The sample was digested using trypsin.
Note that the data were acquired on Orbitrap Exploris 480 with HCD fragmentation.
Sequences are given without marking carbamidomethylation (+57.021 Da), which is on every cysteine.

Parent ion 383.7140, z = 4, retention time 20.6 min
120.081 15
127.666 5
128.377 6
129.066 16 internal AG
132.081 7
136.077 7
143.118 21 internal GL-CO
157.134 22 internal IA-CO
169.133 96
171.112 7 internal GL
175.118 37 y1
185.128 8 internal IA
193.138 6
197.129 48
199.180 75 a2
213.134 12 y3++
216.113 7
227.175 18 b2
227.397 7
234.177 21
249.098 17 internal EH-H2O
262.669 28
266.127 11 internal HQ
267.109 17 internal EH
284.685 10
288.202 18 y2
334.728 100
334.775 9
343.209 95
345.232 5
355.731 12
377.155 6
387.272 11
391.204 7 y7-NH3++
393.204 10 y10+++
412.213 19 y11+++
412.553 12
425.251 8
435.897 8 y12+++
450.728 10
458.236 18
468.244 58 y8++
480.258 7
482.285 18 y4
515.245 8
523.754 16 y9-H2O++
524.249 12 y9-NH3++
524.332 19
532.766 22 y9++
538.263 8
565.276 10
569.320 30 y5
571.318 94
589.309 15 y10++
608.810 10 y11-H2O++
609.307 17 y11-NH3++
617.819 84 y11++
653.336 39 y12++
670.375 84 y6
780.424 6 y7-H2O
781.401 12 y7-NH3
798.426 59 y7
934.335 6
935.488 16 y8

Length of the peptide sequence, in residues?
Length: 14 residues.

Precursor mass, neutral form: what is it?
1530.827 Da, where the mass equals 4 times (m/z − 1.00728).

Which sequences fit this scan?
IIAGLEHQTSGHIR
How sure: very strong

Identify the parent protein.
Sulfate/thiosulfate import ATP-binding protein CysA (cysA, Q8XBJ8, Escherichia coli), residues 47 to 60.

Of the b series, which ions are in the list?
b2.

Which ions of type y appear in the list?
y1, y2, y3, y4, y5, y6, y7, y8, y9, y10, y11 and y12.